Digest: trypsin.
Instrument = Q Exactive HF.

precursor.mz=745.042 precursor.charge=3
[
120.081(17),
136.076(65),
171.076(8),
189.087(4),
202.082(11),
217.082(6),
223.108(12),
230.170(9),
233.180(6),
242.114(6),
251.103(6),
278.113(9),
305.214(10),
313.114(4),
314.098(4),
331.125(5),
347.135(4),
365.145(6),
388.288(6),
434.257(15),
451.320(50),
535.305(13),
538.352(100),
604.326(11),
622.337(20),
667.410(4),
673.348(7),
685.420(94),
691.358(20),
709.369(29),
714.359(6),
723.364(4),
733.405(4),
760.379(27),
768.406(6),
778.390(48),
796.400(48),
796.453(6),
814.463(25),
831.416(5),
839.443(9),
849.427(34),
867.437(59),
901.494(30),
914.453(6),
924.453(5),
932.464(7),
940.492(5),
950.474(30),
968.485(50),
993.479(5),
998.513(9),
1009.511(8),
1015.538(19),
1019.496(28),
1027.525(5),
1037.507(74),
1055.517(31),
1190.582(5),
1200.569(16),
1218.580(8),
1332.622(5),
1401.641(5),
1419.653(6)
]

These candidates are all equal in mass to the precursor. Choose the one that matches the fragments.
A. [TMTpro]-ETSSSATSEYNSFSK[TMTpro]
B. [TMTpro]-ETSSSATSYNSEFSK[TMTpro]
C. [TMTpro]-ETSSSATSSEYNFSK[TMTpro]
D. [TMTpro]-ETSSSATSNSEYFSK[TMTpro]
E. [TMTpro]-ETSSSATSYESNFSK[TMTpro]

B ([TMTpro]-ETSSSATSYNSEFSK[TMTpro]).

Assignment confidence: 0.99
Annotation: 451.320 (y1), 538.352 (y2), 685.420 (y3), 814.463 (y4), 901.494 (y5), 1015.538 (y6), 434.257 (b1), 535.305 (b2), 622.337 (b3), 709.369 (b4), 796.400 (b5), 867.437 (b6), 968.485 (b7), 1055.517 (b8), 1218.580 (b9), 1332.622 (b10), 1419.653 (b11), 667.410 (y3-H2O), 796.453 (y4-H2O), 998.513 (y6-NH3), 604.326 (b3-H2O), 691.358 (b4-H2O), 778.390 (b5-H2O), 849.427 (b6-H2O), 950.474 (b7-H2O), 1037.507 (b8-H2O), 1200.569 (b9-H2O), 1401.641 (b11-H2O), 768.406 (a5), 839.443 (a6), 940.492 (a7), 1027.525 (a8), 1190.582 (a9), 171.076 (internal TS-H2O), 189.087 (internal TS), 202.082 (internal NS), 217.082 (internal SE), 223.108 (internal SY-CO), 251.103 (internal SY), 278.113 (internal YN), 313.114 (internal NSE-H2O), 331.125 (internal NSE), 347.135 (internal SYN-H2O), 365.145 (internal SYN), 120.081 (immonium F), 136.076 (immonium Y), 305.214 (whole tag)